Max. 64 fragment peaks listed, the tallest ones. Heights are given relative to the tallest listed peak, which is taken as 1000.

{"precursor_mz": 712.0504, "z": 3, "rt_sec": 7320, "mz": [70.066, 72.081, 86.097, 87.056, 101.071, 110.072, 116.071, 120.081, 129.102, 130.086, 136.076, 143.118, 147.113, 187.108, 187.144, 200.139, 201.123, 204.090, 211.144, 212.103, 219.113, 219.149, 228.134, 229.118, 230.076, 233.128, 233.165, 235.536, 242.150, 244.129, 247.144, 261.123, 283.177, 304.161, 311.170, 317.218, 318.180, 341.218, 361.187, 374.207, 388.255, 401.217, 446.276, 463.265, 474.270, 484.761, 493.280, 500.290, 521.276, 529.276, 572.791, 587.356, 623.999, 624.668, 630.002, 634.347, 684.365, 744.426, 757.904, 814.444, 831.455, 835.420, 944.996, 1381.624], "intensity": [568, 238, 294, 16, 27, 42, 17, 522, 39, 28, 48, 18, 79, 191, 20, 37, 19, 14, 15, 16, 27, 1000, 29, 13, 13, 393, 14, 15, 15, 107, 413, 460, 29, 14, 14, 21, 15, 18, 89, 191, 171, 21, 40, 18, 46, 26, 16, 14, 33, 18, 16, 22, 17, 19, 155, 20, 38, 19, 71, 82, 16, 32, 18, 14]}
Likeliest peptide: FVPYLFTGLQHSLQDAGIK
Est. probability: 0.99
Molecular formula: C101H152N24O27 | Calculated monoisotopic mass: 2133.1259 Da | Precursor error: +1.6 ppm | Matched intensity: 82% | Bonds covered: 10 of 18 | Protein: Inosine-5'-monophosphate dehydrogenase (CNAG_00441, J9VET5) | Location: 485-503 | Observed mass: 2133.129 Da
Explained peaks:
219.15: a2
70.07: Imm-P
120.08: Imm-F
261.12: internal PY
247.14: b2
233.13: internal PY-CO
86.10: Imm-L/I
72.08: Imm-V
374.21: internal PYL
388.26: y4
630.00: y17+++
814.44: y15++
147.11: y1
757.90: y14++
136.08: Imm-Y
110.07: Imm-H
129.10: y1-H2O
684.37: y13++
521.28: internal PYLF
130.09: y1-NH3
101.07: Imm-Q
484.76: y9++
317.22: y3
201.12: internal SL
744.43: y7
831.46: y8
242.15: internal LQ

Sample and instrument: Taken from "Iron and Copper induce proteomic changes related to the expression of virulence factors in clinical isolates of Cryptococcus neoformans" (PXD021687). In terms of species, the sample is from Cryptococcus neoformans VNI. Conditions of this sample: strain: clinical isolate 2807 (VNI); material: cytoplasmic protein extract of yeast cells; medium: minimal medium. For digestion, trypsin was used. Acquisition was done on Q Exactive HF.